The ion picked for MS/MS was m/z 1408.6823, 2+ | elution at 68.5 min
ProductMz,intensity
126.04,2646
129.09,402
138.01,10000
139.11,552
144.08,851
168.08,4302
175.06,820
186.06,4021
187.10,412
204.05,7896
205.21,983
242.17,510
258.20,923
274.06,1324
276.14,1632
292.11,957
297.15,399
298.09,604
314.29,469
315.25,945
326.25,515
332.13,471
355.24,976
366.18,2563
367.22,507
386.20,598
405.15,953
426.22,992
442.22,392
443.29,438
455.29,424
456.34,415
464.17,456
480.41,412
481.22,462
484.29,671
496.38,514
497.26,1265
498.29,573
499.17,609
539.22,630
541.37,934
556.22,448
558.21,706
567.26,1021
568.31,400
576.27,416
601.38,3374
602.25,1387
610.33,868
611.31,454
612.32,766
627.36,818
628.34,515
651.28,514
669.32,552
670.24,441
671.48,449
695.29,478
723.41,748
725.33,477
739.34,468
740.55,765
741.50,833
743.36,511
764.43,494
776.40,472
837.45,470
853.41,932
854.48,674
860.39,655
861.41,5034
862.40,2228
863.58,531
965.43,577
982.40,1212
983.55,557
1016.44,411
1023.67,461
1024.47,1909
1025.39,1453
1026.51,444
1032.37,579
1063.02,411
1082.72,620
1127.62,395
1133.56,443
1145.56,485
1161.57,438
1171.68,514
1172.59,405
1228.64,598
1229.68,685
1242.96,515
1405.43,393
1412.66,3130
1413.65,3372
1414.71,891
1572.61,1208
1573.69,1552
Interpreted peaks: y1 175.06 | y2-H2O 258.20 | y2 276.14 | b3 355.24 | y3 405.15 | b4 484.29 | b5 541.37 | y5 601.38 | y5 M+1 602.25 | b6-H2O 651.28 | b6 669.32 | b7-NH3 723.41 | y6 764.43 | b8 853.41 | y7 861.41 | y7 M+1 862.40 | b9-NH3 965.43 | b9 or y16++ 982.40 | y8 1024.47 | y8 M+1 1025.39 | b10-H2O 1127.62 | b10 1145.56 | y9 1171.68 | y9 M+1 1172.59 | y10 1228.64 | y12 1412.66 | y12 M+1 1413.65 | y13 1572.61
Rank 1: LLQEGQALEYVC[Carbamidomethyl]PSGFYPYPVQ[Deamidated]TR, almost certain
Mods: carbamidomethylation on C12 and deamidation on Q22 | Formula: C129H190N30O39S | Monoisotopic mass: 2815.3527 Da | Precursor mass error: -0.9 ppm | Share of listed intensity explained: 34% | Cleavages seen: 17 of 23 | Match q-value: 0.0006 | Protein: Complement factor B (CFB, P00751) | Position in protein: 51-74 | Species: Homo sapiens | Neutral mass: 2815.350 Da | Stretches of unproven order: L1-Q3, A7-L8, E9-Y10, P13-S14, P20-V21

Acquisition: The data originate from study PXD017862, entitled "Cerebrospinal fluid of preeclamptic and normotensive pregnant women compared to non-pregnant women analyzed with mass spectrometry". Biological source: Homo sapiens. CSF (1 mL) taken before anesthetic administration, centrifuged within one hour, stored at -80 °C; label-free LC-MS/MS on an Orbitrap Fusion Lumos. Conditions of this sample: material: cerebrospinal fluid; clinical group: non-pregnant. For digestion, trypsin was used. Fragmentation: HCD; instrument: Orbitrap Fusion Lumos. Expect fragment mass errors of up to 0.5 m/z.